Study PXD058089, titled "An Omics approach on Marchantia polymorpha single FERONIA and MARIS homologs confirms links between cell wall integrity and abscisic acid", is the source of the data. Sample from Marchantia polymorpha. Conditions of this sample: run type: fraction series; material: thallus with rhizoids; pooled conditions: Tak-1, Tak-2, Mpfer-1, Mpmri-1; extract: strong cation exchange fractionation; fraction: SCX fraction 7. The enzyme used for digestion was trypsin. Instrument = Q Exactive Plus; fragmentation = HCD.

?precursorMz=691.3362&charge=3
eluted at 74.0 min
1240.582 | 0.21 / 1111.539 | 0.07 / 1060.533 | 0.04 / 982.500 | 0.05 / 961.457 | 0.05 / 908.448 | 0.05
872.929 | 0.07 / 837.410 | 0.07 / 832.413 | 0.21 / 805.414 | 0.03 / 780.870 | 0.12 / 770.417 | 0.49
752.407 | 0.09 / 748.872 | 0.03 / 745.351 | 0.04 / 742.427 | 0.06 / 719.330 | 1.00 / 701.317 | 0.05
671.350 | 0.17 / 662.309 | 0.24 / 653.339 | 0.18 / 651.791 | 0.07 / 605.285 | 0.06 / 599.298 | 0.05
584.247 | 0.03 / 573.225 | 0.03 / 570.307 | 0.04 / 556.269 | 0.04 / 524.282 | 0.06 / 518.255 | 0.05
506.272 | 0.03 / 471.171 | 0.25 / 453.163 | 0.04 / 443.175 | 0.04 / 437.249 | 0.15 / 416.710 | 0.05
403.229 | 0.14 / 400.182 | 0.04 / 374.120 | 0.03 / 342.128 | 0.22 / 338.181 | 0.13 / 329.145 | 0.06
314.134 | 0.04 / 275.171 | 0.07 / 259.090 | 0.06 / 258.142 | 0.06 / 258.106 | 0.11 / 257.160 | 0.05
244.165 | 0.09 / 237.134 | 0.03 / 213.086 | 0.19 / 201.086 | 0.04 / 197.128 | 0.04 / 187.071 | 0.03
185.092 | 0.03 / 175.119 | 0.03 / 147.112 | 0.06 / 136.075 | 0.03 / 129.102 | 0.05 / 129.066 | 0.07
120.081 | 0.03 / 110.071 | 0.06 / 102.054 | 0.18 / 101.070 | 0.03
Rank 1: SIHVSFVPDEEIGGSDGAQK, 0.99
Mods: none | Formula: C89H138N24O33 | Intensity explained: 81% | Bond coverage: 15 of 19 | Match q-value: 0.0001 | Protein: N-acyl-aliphatic-L-amino acid amidohydrolase (AXG93_2175s1230, A0A176W631) | Position in protein: 175-194 | Neutral mass: 2070.987 Da | Residues the ladder does not order: S1-H3, P8-D9, G17-A18
Assignments: 101.07 is imm. Q | 102.05 is imm. E | 110.07 is imm. H | 120.08 is imm. F | 129.07 is int(GA) | 129.10 is y1-H2O | 147.11 is y1 | 185.09 is int(PD-CO) | 197.13 is int(VP) | 213.09 is int(PD) | 237.13 is int(HV) | 257.16 is y2-H2O | 258.14 is y2-NH3 | 259.09 is int(EE) | 275.17 is y2 | 338.18 is b3 | 342.13 is int(PDE) | 374.12 is int(DEE) | 403.23 is y4 | 416.71 is y9^2 | 437.25 is b4 | 471.17 is int(PDEE) | 506.27 is b5-H2O | 518.26 is y5 | 524.28 is b5 | 556.27 is b10^2 | 605.29 is y6 | 651.79 is y13^2 | 653.34 is b6-H2O | 662.31 is y7 | 671.35 is b6 | 719.33 is y8 | 742.43 is a7 | 752.41 is b7-H2O | 770.42 is b7 | 832.41 is y9 | 961.46 is y10 | 982.50 is b9 | 1111.54 is b10 | 1240.58 is b11